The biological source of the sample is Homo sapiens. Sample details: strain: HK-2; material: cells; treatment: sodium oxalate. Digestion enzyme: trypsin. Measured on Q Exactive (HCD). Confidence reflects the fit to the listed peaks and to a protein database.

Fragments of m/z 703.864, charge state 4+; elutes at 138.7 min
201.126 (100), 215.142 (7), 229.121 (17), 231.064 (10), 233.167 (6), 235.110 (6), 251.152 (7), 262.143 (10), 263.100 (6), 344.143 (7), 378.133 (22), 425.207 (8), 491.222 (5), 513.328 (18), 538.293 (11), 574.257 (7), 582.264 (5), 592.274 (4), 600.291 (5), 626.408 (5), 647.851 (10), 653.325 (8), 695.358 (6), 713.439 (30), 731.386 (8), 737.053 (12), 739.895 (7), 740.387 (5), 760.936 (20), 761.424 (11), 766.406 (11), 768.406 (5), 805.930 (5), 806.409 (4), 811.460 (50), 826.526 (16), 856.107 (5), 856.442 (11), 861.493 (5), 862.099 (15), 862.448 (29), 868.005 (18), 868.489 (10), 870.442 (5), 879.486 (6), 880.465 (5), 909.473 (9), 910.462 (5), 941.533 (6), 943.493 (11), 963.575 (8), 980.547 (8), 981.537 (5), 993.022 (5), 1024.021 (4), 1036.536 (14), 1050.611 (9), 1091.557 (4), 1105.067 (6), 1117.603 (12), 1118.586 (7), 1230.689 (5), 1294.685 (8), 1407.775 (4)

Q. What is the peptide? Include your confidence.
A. DLDFLHSVFQDQHLHTLLDLYDK
ID confidence: 99%

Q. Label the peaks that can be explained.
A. a2 = 201.126; TL internal = 215.142; b2 = 229.121; LH internal = 251.152; y2 = 262.143; b3 = 344.143; y3 = 425.207; b4 = 491.222; y4 = 538.293; y5 = 653.325; y18(3+) = 737.053; y12-NH3(2+) = 739.895; y6 = 766.406; y13(2+) = 805.930; y7-H2O = 861.493; y21(3+) = 862.099; y7 = 879.486; b8-H2O = 909.473; y15(2+) = 943.493; y8 = 980.547; y16(2+) = 993.022; b17(2+) = 1024.021; y17(2+) = 1036.536; y18(2+) = 1105.067; y9 = 1117.603; y10 = 1230.689